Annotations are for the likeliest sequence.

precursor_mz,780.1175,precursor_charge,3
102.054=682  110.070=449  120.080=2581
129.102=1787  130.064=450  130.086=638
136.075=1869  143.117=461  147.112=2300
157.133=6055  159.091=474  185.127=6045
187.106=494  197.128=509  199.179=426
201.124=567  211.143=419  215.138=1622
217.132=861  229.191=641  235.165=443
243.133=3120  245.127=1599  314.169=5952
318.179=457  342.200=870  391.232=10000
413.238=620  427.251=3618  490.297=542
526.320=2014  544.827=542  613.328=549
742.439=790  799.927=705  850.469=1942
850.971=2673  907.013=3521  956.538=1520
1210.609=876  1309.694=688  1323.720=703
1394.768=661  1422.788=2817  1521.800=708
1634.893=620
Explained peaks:
y1: 147.11
y3: 391.23
y4: 490.30
y14(2+): 742.44
y16(2+): 850.47
y17(2+): 907.01
y18(2+): 956.54
b2: 185.13
b3: 314.17
b4: 427.25
b5: 526.32
y1-18: 129.10
y1-17: 130.09
a2: 157.13
internal-VP: 197.13
internal-PI: 211.14
internal-IT: 215.14
internal-PF-28: 217.13
internal-LE: 243.13
internal-PF: 245.13
internal-ELV: 342.20
Imm-E: 102.05
Imm-F: 120.08
y16(2+) M+1: 850.97
Hits:
- ALELVITDGIDSARPIAIVPFK (confidence 90%)
Theoretical neutral mass: 2337.3308 Da
Error: -0.0 ppm
Organism: Vibrio cholerae
Neutral mass: 2337.331 Da
Specificity: one end was not made by the enzyme
Stretches of unproven order: A1-L2, T7-D8, G9-I18, P20-F21

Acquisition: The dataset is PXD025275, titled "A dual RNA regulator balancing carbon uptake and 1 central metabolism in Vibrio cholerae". Sample species: Vibrio cholerae O1 biovar El Tor str. N16961. Recorded for this sample: material: cell lysate immunoprecipitate; genotype: wild type with SPA-tagged vcdP over-expression plasmid; treatment: anti-FLAG pull-down; medium: LB; time: mid-log phase. The proteins had been digested by trypsin. Instrument: Q Exactive Plus, HCD.